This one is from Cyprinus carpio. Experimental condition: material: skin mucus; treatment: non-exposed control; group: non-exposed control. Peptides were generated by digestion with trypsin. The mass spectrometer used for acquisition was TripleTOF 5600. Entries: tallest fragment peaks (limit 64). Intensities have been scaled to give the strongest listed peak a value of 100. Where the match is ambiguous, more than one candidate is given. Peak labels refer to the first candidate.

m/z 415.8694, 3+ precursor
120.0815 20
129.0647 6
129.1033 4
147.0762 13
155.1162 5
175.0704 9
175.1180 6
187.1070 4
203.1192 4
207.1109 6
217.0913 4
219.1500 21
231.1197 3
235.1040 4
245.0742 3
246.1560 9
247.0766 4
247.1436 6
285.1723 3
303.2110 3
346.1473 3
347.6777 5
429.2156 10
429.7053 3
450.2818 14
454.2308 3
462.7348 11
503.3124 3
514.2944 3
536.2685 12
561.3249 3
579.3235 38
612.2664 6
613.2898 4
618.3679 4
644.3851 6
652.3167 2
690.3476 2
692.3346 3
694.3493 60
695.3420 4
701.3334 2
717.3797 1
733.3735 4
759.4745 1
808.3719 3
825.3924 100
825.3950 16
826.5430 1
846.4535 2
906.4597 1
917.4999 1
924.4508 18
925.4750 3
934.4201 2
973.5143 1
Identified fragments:
175.1180: y1+
303.2110: y2+
450.2818: y3+
579.3235: y4+
694.3493: y5+
347.6777: y5++
825.3924: y6+
924.4508: y7+
462.7348: y7++
536.2685: y8++
175.0704: b2+
808.3719: y6-NH3+
906.4597: y7-H2O+
147.0762: a2+
219.1500: int FV-CO
245.0742: int DE
247.1436: int FV
120.0815: F immonium
Possible peptides: {"SSFVMDEFKR": "99%"}
Elemental formula: C55H84N14O17S
Calculated mass: 1244.5860 Da
Share of listed intensity explained: 70%
Cleavages seen: 8 of 9
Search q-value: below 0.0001
Residues the ladder does not order: none